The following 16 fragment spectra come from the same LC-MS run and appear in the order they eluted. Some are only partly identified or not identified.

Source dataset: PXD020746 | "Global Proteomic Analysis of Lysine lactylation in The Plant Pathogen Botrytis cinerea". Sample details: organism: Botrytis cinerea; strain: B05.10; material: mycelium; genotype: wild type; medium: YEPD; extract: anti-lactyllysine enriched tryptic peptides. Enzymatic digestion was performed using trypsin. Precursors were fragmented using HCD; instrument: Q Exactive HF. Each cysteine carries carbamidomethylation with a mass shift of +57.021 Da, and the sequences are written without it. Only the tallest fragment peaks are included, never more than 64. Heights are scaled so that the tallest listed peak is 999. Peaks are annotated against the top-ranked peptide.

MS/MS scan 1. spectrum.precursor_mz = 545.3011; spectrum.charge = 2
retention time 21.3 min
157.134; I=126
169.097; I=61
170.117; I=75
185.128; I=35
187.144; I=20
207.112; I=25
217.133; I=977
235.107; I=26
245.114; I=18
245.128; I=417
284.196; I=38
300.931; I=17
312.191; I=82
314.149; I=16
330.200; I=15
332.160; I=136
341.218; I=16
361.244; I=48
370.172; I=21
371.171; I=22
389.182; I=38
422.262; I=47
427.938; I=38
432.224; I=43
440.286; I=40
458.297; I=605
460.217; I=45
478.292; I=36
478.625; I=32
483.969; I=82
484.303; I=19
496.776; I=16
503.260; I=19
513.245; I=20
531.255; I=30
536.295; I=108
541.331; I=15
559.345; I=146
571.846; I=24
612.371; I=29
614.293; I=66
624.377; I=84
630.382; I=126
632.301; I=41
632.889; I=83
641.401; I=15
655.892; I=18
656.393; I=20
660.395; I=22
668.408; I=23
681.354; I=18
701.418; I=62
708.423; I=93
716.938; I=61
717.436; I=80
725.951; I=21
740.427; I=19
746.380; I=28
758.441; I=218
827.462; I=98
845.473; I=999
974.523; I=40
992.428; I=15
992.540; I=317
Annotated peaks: 207.112 int FS-CO, 217.133 a2, 235.107 int FS, 245.128 b2, 284.196 int PK[+86.0368]-CO, 312.191 int PK[+86.0368], 314.149 b3-H2O, 332.160 b3, 361.244 y2, 371.171 b4-H2O, 389.182 b4, 432.224 a5, 440.286 y3-H2O, 458.297 y3, 460.217 b5, 496.776 y9 2+, 503.260 a6, 513.245 b6-H2O, 531.255 b6, 536.295 precursor-H2O 2+, 541.331 y4-H2O, 559.345 y4, 612.371 y5-H2O, 614.293 b7-H2O, 630.382 y5, 632.301 b7, 701.418 y6, 740.427 y7-H2O, 758.441 y7, 827.462 y8-H2O, 845.473 y8, 974.523 y9-H2O, 992.540 y9
Proposed sequence: PFSGAATPK[+86.0368]K
ID confidence: 0.90
Modified residues: hydroxyisobutyrylation on K9
Order taken from the database: K9-K10

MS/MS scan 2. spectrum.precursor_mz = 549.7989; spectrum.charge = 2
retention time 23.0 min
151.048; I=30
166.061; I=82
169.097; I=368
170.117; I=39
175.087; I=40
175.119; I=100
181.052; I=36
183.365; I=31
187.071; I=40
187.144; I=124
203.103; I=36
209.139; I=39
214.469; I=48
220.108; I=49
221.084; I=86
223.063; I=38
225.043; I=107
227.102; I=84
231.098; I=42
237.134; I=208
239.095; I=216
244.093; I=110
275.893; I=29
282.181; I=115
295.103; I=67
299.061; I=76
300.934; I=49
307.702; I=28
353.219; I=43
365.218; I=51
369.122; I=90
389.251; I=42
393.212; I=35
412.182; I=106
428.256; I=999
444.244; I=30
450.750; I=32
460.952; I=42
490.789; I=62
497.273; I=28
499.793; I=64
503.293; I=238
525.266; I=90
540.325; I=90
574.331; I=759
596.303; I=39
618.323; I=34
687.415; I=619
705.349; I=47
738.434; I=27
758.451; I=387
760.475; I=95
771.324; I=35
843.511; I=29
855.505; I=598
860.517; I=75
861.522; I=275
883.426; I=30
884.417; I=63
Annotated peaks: 169.097 int PA, 175.119 y1, 187.071 int GE, 227.102 int EP, 244.093 b3, 282.181 int PAL, 353.219 int PALA, 389.251 y2, 412.182 b5, 428.256 y7 2+, 497.273 a6, 503.293 y3, 525.266 b6, 574.331 y4, 596.303 b7, 687.415 y5, 758.451 y6, 855.505 y7
Proposed sequence: GGEPALANK[+86.0368]R
ID confidence: 0.90
Modified residues: hydroxyisobutyrylation on K9
Order taken from the database: G1-E3

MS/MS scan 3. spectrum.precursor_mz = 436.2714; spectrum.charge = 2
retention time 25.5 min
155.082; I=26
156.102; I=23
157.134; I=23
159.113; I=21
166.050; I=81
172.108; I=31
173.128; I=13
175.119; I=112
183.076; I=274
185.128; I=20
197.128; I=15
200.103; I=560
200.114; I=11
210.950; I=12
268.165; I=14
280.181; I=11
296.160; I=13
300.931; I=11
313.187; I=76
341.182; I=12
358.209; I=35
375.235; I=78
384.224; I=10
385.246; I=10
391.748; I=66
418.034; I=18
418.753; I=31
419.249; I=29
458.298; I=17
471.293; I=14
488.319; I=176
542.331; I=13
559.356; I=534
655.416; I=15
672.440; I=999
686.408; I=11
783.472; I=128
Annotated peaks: 172.108 a2, 175.119 y1, 183.076 b2-NH3, 200.103 b2, 280.181 y4 2+, 296.160 b3-NH3, 313.187 b3, 385.246 int K[+86.0368]LG, 542.331 y4-NH3, 559.356 y4, 655.416 y5-NH3, 672.440 y5, 783.472 y6-NH3
Proposed sequence: AQIK[+86.0368]LGR
ID confidence: 0.70
Close rivals: IAQALSIR, 0.05
Another sequence also explains some of the peaks.

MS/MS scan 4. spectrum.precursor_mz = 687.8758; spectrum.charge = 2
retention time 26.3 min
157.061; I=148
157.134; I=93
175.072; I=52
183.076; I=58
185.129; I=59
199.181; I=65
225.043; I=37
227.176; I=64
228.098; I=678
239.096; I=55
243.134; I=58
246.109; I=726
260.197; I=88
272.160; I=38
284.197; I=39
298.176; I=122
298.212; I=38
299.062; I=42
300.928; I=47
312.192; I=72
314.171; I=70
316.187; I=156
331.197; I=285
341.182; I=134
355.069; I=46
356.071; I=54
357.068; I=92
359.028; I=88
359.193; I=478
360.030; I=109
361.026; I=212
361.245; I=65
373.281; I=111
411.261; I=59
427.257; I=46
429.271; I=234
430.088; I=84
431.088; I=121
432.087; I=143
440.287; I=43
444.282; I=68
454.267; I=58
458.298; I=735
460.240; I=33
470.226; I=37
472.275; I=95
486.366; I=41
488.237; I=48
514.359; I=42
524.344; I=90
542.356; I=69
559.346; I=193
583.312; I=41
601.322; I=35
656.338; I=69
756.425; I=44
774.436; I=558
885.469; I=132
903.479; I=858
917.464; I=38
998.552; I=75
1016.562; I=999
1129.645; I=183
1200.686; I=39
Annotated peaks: 157.061 b2-H2O, 157.134 int AI-CO, 175.072 b2, 185.129 int AI, 199.181 int IL-CO, 227.176 int IL, 228.098 b3-H2O, 243.134 int LE, 246.109 b3, 272.160 int SAI, 284.197 int PK[+86.0368]-CO, 298.212 int AIL, 312.192 int PK[+86.0368], 331.197 a4, 341.182 b4-H2O, 359.193 b4, 361.245 y2, 427.257 int AILE, 440.287 y3-H2O, 444.282 a5, 454.267 b5-H2O, 458.298 y3, 472.275 b5, 559.346 y4, 583.312 b6-H2O, 601.322 b6, 756.425 y6-H2O, 774.436 y6, 885.469 y7-H2O, 903.479 y7, 917.464 b9, 998.552 y8-H2O, 1016.562 y8, 1129.645 y9, 1200.686 y10
Proposed sequence: SSAILESQTPK[+86.0368]K
ID confidence: 0.85
Close rivals: SSAILESQTPKK[+86.0368], 0.05
The doubt is over which residue is modified.
Modified residues: hydroxyisobutyrylation on K11
Order taken from the database: S7-Q8, K11-K12

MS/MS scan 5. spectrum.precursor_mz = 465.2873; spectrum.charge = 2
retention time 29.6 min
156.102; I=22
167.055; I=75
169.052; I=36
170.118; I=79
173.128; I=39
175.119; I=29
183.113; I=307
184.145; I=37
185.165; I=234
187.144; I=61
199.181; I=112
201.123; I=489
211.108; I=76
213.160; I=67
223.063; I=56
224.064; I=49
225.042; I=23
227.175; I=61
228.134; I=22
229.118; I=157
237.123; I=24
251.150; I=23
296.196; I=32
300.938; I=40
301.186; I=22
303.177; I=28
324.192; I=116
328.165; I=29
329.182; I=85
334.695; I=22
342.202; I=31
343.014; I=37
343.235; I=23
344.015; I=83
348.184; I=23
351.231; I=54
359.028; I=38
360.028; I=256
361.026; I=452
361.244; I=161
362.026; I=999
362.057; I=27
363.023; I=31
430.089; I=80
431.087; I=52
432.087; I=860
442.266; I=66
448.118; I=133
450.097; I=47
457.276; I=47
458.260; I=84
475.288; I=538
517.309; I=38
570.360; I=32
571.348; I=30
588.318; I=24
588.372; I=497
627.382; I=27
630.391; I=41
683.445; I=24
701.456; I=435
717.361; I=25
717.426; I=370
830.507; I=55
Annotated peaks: 185.165 a2, 213.160 b2, 324.192 b3-H2O, 342.202 b3, 343.235 y2-H2O, 361.244 y2, 442.266 int LNK[+86.0368], 457.276 y3-H2O, 458.260 y3-NH3, 475.288 y3, 570.360 y4-H2O, 571.348 y4-NH3, 588.372 y4, 830.507 y6
Proposed sequence: VLELNK[+86.0368]K
ID confidence: 0.80
Close rivals: VLELNKK[+86.0368], 0.05
The doubt is over which residue is modified.

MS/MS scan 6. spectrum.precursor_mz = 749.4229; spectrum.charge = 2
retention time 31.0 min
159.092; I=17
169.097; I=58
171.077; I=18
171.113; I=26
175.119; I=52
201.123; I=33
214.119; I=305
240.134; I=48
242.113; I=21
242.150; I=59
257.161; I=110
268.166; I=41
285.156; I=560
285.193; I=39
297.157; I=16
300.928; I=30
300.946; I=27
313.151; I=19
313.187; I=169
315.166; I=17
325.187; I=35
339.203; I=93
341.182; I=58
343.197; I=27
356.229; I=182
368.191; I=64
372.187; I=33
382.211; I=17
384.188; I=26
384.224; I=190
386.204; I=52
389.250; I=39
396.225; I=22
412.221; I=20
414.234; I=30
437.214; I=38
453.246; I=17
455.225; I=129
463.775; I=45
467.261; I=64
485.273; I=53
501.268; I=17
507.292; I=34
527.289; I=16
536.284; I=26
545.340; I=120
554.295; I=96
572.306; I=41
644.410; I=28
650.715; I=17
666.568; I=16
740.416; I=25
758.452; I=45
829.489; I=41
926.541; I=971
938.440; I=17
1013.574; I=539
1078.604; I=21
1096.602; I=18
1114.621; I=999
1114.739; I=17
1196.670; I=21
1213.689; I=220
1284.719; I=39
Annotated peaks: 169.097 int PA, 171.113 int AV, 175.119 y1, 201.123 int VT, 214.119 b3, 242.150 int AAV, 257.161 a4, 285.156 b4, 313.187 int AAAV, 343.197 int AAVT, 356.229 a5, 382.211 int PANV, 384.224 b5, 389.250 y2, 463.775 y8 2+, 467.261 b6-H2O, 485.273 b6, 507.292 y9 2+, 545.340 y4, 554.295 b7-H2O, 572.306 b7, 644.410 y5, 740.416 precursor-H2O 2+, 758.452 y6, 829.489 y7, 926.541 y8, 1013.574 y9, 1096.602 y10-H2O, 1114.621 y10, 1196.670 y11-NH3, 1213.689 y11, 1284.719 y12
Proposed sequence: AAAAVTSPANVGVK[+86.0368]R
ID confidence: 0.90
Modified residues: hydroxyisobutyrylation on K14
Order taken from the database: G12-V13

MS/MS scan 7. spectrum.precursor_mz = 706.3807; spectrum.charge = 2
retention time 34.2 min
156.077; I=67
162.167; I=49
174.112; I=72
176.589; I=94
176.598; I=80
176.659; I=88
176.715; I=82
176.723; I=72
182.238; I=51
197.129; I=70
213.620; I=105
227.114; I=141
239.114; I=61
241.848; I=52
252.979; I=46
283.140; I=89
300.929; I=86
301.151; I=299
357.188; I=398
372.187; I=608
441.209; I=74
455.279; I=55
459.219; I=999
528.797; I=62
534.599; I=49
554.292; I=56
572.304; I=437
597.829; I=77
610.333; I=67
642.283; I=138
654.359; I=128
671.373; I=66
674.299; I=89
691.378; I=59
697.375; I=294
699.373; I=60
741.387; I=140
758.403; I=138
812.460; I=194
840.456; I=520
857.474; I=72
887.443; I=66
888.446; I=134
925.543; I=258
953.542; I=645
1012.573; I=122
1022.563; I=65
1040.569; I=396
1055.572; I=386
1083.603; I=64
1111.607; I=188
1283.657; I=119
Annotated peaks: no assignments
Proposed sequence: not identified

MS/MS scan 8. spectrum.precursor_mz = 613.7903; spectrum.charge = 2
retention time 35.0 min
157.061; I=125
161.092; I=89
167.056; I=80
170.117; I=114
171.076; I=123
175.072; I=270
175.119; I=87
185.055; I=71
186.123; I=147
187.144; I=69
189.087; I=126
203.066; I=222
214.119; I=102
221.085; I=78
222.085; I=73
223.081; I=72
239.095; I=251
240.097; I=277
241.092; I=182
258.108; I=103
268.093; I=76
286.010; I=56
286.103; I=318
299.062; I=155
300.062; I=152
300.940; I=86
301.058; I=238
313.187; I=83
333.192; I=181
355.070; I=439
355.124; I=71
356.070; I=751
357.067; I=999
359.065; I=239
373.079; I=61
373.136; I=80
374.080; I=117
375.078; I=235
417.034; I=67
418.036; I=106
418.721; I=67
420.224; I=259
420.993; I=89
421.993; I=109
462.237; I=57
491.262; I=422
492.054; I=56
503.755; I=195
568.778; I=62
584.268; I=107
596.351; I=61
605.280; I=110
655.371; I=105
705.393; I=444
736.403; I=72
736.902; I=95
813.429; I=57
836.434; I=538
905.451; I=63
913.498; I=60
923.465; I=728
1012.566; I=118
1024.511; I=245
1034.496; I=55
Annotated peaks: 175.072 a2, 185.055 b2-H2O, 203.066 b2, 286.103 b3-H2O, 333.192 y2, 373.136 b4-H2O, 418.721 y6 2+, 420.224 y3, 462.237 y7 2+, 491.262 y4, 503.755 y8-H2O 2+, 605.280 precursor-NH3 2+, 705.393 y5, 836.434 y6, 905.451 y7-H2O, 923.465 y7, 1024.511 y8
Proposed sequence: DSTSMK[+86.0368]ASWK
ID confidence: 0.90
Modified residues: hydroxyisobutyrylation on K6
Order taken from the database: D1-S2, W9-K10

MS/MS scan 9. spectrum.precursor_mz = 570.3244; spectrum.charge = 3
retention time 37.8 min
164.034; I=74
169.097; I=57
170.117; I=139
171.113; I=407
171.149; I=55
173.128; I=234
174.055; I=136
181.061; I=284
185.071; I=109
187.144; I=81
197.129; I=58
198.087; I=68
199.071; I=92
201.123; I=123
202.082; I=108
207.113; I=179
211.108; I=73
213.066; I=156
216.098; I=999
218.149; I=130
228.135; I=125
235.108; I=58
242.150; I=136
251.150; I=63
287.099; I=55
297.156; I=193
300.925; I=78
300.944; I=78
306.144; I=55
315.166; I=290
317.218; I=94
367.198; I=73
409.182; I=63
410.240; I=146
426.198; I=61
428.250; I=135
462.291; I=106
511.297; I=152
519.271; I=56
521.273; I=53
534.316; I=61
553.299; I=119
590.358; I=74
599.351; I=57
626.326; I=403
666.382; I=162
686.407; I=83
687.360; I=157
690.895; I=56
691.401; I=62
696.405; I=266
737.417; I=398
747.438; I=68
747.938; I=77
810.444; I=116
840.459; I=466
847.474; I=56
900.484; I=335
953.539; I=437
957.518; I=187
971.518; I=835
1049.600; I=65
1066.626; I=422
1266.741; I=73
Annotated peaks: 198.087 b2-H2O, 199.071 b2-NH3, 201.123 y2-NH3, 216.098 b2, 218.149 y2, 297.156 int INS-H2O, 315.166 int INS, 317.218 y3, 409.182 int DGHV, 426.198 b4-NH3, 428.250 int INSI, 511.297 y5, 590.358 y10 2+, 626.326 y6, 690.895 y12 2+, 691.401 y12 2+ M+1, 747.438 y13 2+, 747.938 y13 2+ M+1, 840.459 y7, 953.539 y8, 1049.600 y9-NH3, 1066.626 y9, 1266.741 y11
Proposed sequence: SQINSILLK[+86.0368]DGHVAK
ID confidence: 0.90
Modified residues: hydroxyisobutyrylation on K9
Order taken from the database: S1-Q2, G11-H12, A14-K15

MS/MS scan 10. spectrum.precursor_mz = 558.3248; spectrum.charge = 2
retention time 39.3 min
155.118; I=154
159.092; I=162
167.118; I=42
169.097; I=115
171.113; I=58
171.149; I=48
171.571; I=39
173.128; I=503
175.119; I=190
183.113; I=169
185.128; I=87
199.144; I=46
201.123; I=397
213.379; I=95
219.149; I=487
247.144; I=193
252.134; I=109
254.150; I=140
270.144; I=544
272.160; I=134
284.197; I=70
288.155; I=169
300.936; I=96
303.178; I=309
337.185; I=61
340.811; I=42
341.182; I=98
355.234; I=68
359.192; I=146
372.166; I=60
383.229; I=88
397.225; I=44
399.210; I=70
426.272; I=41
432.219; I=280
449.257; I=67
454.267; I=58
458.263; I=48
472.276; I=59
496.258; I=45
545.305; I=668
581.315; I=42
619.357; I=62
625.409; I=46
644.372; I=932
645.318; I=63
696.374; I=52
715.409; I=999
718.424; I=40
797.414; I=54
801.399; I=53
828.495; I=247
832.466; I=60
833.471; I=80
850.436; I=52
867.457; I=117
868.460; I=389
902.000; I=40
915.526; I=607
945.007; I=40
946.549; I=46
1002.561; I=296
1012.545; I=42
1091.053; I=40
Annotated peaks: 171.113 int AV, 173.128 a2, 175.119 y1, 183.113 b2-H2O, 185.128 int LA, 201.123 b2, 254.150 int SLA-H2O, 270.144 b3-H2O, 272.160 int SLA, 284.197 int LAV, 288.155 b3, 303.178 y2, 359.192 int SSLA, 383.229 b4-H2O, 432.219 y3, 449.257 y8-H2O 2+, 454.267 b5-H2O, 458.263 y8 2+, 472.276 b5, 545.305 y4, 644.372 y5, 715.409 y6, 828.495 y7, 915.526 y8, 1002.561 y9
Proposed sequence: LSSLAVLEQR
ID confidence: 0.99
Modified residues: none
Order taken from the database: none

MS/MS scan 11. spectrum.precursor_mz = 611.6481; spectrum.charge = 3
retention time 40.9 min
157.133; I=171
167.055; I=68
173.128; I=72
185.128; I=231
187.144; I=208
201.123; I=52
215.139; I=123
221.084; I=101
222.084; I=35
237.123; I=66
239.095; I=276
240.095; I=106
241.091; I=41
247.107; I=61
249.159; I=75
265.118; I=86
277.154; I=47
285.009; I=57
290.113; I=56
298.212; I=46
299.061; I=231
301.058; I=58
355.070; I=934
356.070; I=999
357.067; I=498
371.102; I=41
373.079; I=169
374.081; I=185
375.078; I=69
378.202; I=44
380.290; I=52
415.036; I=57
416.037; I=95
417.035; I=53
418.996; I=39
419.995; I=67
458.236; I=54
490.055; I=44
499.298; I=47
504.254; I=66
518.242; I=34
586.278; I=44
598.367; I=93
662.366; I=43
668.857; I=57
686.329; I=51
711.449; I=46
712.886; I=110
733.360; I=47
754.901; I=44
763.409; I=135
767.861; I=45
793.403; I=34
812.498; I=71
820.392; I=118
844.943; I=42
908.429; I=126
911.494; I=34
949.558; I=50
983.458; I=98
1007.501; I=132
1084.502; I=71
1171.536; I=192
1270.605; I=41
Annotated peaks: 157.133 a2, 185.128 b2, 298.212 b3, 458.236 y4, 586.278 y10 2+, 686.329 y12 2+, 733.360 y6, 767.861 y13 2+, 820.392 y7, 983.458 y8, 1084.502 y9, 1171.536 y10, 1270.605 y11
Proposed sequence: LALYTVSTYSFQSHSK as its M+1 isotope
ID confidence: 0.99
Modified residues: none
Order taken from the database: L1-A2, F11-Q12, S13-K16

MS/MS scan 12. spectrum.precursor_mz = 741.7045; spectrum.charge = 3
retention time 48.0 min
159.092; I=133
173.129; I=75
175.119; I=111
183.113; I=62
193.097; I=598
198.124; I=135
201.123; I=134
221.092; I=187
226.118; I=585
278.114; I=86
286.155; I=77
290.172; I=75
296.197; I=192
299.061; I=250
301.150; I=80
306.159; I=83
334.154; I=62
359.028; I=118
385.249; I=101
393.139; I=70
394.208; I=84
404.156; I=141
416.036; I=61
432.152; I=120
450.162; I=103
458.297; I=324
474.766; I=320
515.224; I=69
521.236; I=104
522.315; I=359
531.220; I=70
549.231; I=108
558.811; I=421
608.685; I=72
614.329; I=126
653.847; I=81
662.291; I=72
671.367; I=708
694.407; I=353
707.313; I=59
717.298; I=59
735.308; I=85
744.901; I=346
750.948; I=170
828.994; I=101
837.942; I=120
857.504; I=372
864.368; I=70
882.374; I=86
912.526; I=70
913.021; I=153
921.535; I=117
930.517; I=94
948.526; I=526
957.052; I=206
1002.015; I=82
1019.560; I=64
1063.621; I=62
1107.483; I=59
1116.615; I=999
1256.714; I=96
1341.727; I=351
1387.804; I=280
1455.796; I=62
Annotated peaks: 159.092 imm. W, 175.119 y1, 193.097 a2, 198.124 int PQ-CO, 221.092 b2, 226.118 int PQ, 278.114 b3, 286.155 int VW, 306.159 int WF-CO, 334.154 int WF, 393.139 int YGGD, 394.208 int PQPA, 432.152 b5-H2O, 450.162 b5, 474.766 y7 2+, 521.236 a6, 522.315 y4, 531.220 b6-H2O, 549.231 b6, 558.811 y9 2+, 614.329 y10-NH3 2+, 671.367 y11 2+, 707.313 a7, 717.298 b7-H2O, 735.308 b7, 744.901 y12 2+, 837.942 y13 2+, 864.368 b8-H2O, 882.374 b8, 930.517 y7-H2O, 948.526 y7, 1002.015 y17 2+, 1019.560 y8, 1107.483 b10, 1116.615 y9, 1341.727 y11
Proposed sequence: GYGGDVWFPQPAPK[+86.0368]DHPLR
ID confidence: 0.90
Modified residues: hydroxyisobutyrylation on K14
Order taken from the database: G1-Y2, G4-D5, P9-Q10, P13-D15, H16-L18

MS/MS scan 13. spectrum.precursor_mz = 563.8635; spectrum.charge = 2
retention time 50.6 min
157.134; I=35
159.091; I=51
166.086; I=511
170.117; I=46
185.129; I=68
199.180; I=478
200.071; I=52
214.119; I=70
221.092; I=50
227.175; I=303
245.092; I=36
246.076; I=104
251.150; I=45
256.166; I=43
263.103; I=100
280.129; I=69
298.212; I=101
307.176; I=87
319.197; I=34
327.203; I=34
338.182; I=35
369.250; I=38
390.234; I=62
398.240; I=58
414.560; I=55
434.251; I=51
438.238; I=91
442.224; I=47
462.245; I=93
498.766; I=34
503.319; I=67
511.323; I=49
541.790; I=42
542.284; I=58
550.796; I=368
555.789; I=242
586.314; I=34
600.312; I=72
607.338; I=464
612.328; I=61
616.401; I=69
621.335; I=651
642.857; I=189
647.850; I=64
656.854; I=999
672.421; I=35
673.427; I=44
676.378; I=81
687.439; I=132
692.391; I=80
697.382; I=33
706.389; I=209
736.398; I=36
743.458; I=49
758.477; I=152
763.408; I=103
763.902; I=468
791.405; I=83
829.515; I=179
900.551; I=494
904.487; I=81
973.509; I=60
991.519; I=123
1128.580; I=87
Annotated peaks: 199.180 a2, 214.119 int AAA, 227.175 b2, 256.166 int LAA, 298.212 b3, 319.197 y3, 327.203 int LAAA, 369.250 b4, 390.234 y4, 503.319 y5, 511.323 b6, 616.401 y6, 687.439 y7, 758.477 y8, 829.515 y9, 900.551 y10
Proposed sequence: LLAAAALLATAK
ID confidence: 0.99
Modified residues: none
Order taken from the database: T10-K12

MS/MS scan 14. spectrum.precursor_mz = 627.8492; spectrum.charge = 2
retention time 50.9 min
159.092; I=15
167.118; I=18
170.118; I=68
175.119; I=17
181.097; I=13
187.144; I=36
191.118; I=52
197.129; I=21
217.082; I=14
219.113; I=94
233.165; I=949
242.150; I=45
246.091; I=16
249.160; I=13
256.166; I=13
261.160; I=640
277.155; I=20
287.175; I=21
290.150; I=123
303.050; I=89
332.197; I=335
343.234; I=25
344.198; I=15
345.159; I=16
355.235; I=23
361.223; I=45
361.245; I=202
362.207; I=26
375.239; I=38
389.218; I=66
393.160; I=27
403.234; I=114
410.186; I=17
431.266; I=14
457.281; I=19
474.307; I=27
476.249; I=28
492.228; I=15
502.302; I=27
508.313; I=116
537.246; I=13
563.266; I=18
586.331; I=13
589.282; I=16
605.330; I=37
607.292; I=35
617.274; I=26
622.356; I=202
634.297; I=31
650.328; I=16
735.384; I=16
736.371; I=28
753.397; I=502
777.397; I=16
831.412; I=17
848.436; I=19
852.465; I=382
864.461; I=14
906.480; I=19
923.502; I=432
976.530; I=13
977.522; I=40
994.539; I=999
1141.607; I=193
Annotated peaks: 191.118 int FA-CO, 219.113 int FA, 233.165 a2, 242.150 int AAV, 246.091 int MN, 261.160 b2, 290.150 int FAA, 332.197 b3, 343.234 y2-H2O, 345.159 int VMN, 361.245 y2, 362.207 int FK[+86.0368], 375.239 a4, 389.218 int FAAV, 393.160 int MNF, 403.234 b4, 474.307 a5, 476.249 int NFK[+86.0368], 492.228 int VMNF, 502.302 b5, 508.313 y3, 605.330 y4-NH3, 607.292 int MNFK[+86.0368], 622.356 y4, 736.371 y5-NH3, 753.397 y5, 852.465 y6, 906.480 y7-NH3, 923.502 y7, 994.539 y8, 1141.607 y9
Proposed sequence: IFAAVMNFK[+86.0368]K
ID confidence: 0.85
Close rivals: IFAAVMNFKK[+86.0368], 0.05
The doubt is over which residue is modified.
Modified residues: hydroxyisobutyrylation on K9
Order taken from the database: K9-K10

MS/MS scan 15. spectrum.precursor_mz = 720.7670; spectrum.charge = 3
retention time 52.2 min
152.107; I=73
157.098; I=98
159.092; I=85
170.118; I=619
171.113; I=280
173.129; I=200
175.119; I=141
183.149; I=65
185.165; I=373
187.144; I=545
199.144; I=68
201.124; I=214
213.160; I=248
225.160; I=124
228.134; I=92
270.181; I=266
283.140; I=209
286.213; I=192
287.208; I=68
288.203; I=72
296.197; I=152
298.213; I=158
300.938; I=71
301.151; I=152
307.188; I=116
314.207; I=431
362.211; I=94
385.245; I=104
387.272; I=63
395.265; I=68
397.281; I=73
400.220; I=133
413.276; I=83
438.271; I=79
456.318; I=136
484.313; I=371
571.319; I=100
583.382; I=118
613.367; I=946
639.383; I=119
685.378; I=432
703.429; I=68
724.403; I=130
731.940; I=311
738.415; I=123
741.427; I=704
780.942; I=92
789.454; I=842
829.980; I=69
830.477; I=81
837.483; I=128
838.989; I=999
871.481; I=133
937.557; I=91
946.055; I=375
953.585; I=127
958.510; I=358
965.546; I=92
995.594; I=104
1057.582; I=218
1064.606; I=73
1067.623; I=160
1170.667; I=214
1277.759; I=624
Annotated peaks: 171.113 b2, 175.119 y1, 185.165 int LV-CO, 213.160 int LV, 228.134 int LN, 270.181 b3, 286.213 int VK[+86.0368]-CO, 288.203 y2, 301.151 int N[+0.9840]GK, 307.188 y5 2+, 314.207 int VK[+86.0368], 362.211 y6-H2O 2+, 387.272 y3, 400.220 int VN[+0.9840]GK, 413.276 int VK[+86.0368]V, 438.271 int PLNL, 456.318 a4, 484.313 b4, 583.382 b5, 613.367 y5, 639.383 y11 2+, 703.429 y12 2+, 724.403 y6-NH3, 731.940 y13 2+, 741.427 y6, 780.942 y14-NH3 2+, 789.454 y14 2+, 829.980 y15-H2O 2+, 830.477 y15-NH3 2+, 838.989 y15 2+, 946.055 y16 2+, 953.585 y8, 995.594 y17 2+, 1067.623 y9, 1277.759 y11
Proposed sequence: GLVK[+86.0368]VN[+0.9840]GKPLNLVQPEVLR
ID confidence: 0.90
Modified residues: hydroxyisobutyrylation on K4 and deamidation on N6
Order taken from the database: G1-L2, P9-L10, L12-V13, P15-E16

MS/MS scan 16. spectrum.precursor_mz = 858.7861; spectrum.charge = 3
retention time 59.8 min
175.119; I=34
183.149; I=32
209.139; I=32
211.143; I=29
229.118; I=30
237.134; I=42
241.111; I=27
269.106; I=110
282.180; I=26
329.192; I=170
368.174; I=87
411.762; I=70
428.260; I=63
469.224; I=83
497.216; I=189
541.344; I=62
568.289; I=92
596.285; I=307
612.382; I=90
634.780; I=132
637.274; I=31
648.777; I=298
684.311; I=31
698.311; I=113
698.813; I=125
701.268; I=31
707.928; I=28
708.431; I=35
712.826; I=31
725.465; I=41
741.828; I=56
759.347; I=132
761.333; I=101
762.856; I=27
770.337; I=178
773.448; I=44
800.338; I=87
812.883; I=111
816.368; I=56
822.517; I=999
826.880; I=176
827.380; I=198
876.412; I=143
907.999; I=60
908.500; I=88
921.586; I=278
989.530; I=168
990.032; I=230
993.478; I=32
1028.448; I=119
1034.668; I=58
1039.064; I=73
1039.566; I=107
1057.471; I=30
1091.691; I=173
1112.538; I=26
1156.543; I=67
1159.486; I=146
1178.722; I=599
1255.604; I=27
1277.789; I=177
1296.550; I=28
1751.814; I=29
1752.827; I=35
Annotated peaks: 175.119 y1, 183.149 int PL-CO, 209.139 int HV-CO, 211.143 int PL, 229.118 b2, 237.134 int HV, 241.111 int MH-CO, 269.106 int MH, 282.180 int PLA, 329.192 y3, 368.174 int MHV, 411.762 y8 2+, 428.260 y4, 469.224 a4, 497.216 b4, 541.344 y5, 568.289 a5, 596.285 b5, 612.382 y6, 648.777 b11 2+, 698.311 b12 2+, 698.813 b12 2+ M+1, 707.928 y14 2+, 708.431 y7-NH3, 725.465 y7, 741.828 b13 2+, 759.347 b6, 761.333 b14-H2O 2+, 770.337 b14 2+, 773.448 y15 2+, 816.368 b7, 822.517 y8, 826.880 b15 2+, 827.380 b15 2+ M+1, 876.412 b16 2+, 907.999 y18 2+, 908.500 y18 2+ M+1, 921.586 y9, 989.530 y19 2+, 990.032 y19 2+ M+1, 1028.448 b9, 1034.668 y10, 1039.064 y20 2+, 1039.566 y20 2+ M+1, 1091.691 y11, 1159.486 b10, 1178.722 y12, 1277.789 y13, 1296.550 b11, 1751.814 b16, 1752.827 b16 M+1
Proposed sequence: LDMHVYGPDMHVSGIVPLALVPGR as its M+1 isotope
ID confidence: 0.99
Modified residues: none
Order taken from the database: L1-D2, M3-H4, P8-D9, P22-G23